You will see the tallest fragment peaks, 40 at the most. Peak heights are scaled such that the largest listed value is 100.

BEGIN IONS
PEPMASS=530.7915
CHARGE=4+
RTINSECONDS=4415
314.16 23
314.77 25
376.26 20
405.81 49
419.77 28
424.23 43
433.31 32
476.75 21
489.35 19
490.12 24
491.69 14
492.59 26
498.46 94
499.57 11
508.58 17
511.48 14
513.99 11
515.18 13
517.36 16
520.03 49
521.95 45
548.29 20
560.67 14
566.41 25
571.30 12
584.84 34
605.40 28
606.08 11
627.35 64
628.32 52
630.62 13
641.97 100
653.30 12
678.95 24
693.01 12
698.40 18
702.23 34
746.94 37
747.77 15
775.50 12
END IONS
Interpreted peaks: nothing assigned
Possible identities: no reliable match
Observed mass: 2119.137 Da

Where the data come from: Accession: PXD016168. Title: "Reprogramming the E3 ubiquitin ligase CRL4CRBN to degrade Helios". Sample species: Homo sapiens. Recorded for this sample: run type: fraction series; strain: Jurkat; material: cells; health: T-cell acute lymphoblastic leukemia cell line; time: 4 hours; tmt channels: vehicle (DMSO) x3, ALV1 1 µM, ALV2 1 µM; fraction: 4. The protease used was trypsin. Precursors were fragmented using CID; instrument: Orbitrap Fusion Lumos. The fragment scans are low resolution (about ±0.5 m/z).